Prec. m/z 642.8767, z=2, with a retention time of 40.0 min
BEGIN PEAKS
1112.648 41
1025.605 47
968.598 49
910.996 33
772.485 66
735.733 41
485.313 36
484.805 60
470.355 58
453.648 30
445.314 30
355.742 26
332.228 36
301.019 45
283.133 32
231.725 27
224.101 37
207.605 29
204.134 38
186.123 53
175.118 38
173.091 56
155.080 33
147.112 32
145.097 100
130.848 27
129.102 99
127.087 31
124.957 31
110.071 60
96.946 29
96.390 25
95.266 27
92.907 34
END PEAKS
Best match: ATSGPVDVLIGKK
Reliability: 0.98
Chemical formula: C57H101N15O18
Theoretical neutral mass: 1283.7449 Da
Error: -4.7 ppm
Intensity explained: 42%
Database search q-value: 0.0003
Measured neutral mass: 1283.739 Da
Order not shown by the fragments: A1-T2, S3-G4, P5-V6, D7-L9, G11-K12
Labelled peaks: 129.102 y1-H2O, 145.097 a2, 147.112 y1, 155.080 b2-H2O, 173.091 b2, 332.228 y3, 445.314 y4, 484.805 y9++, 772.485 y7, 968.598 y9, 1112.648 y11

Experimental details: Sample from Nitrospira moscoviensis. Experimental condition: run type: fraction series; strain: M-1; genome: NZ_CP011801.1; material: cells; medium: NOB mineral salts medium with nitrite; setting: membrane bioreactor, steady state; extract: soluble protein fraction, high pH reversed-phase fractionated; fraction: high pH fraction 5. Protease for the digest: trypsin. The instrument in this experiment was Q Exactive.